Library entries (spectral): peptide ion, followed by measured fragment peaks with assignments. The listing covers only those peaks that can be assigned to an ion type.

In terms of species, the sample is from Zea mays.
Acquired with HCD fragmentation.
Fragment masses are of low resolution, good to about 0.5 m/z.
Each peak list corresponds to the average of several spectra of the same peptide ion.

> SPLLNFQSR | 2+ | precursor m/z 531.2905
157.11 39 a2
175.21 12 y1
185.15 35 b2
245.28 3 y2-NH3
262.18 9 y2
280.26 12 b3-H2O
298.26 37 b3
373.24 4 y3-NH3
390.29 12 y3
393.33 2 b4-H2O
411.34 7 b4
412.32 3 b4+i
487.99 21 y8(2+)
508.38 2 b5-NH3
520.32 3 y4-NH3
525.39 3 b5
537.35 29 y4
538.36 5 y4+i
633.45 2 y5-H2O
634.41 11 y5-NH3
635.36 2 y5-NH3+i
651.43 98 y5
652.41 20 y5+i
747.50 5 y6-NH3
764.50 100 y6
765.49 26 y6+i
860.53 3 y7-NH3
877.59 62 y7
878.71 20 y7+i
974.62 2 y8
Posterior probability: 0.99

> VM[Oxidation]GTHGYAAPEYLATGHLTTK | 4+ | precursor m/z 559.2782
147.15 25 y1
349.33 36 y3
417.32 42 b8(2+)
444.36 38 y4-H2O or y12(3+)
462.41 38 y4
501.29 21 b10(2+)
553.19 24 y10(2+)
599.49 100 y5
656.52 88 y6
657.51 49 y6+i
757.50 45 y7
758.51 28 y7+i
828.56 70 y8
829.53 24 y8+i
833.49 37 b8
834.50 24 b8+i
904.50 63 b9
905.55 25 b9+i
941.65 24 y9
1130.58 26 b11
Posterior probability: 0.99